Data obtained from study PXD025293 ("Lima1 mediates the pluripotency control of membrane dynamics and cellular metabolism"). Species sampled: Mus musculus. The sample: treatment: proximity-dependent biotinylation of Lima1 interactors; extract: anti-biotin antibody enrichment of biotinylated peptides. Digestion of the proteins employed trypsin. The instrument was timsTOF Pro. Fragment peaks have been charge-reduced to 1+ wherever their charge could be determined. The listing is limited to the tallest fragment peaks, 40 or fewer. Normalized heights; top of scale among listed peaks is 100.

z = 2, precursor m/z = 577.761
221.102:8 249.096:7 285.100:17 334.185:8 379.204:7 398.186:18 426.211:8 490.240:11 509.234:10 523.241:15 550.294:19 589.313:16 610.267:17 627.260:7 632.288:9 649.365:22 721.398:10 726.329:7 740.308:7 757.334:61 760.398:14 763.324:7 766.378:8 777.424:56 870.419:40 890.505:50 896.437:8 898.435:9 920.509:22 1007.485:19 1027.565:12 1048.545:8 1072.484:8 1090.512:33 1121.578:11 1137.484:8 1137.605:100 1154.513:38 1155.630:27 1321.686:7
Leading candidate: M[Oxidation]HIFSMNMK (confidence 0.99)
Modified residues: oxidation on M1
Chemical formula: C49H79N13O13S3
Calculated mass: 1153.5082 Da
Intensity explained: 34%
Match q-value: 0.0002
Protein: SUMO-activating enzyme subunit 2 (Uba2, Q9Z1F9)
Residues: 361-369
Species: Mus musculus
Explained peaks: y4 (523.241), y5 (610.267), y6 (757.334), y7 (870.419), y8 (1007.485), b2 (285.100), b3 (398.186), b5 (632.288), b6 (763.324), y6-NH3 (740.308), b2-CH4SO (221.102), b3-CH4SO (334.185), prec (1154.513)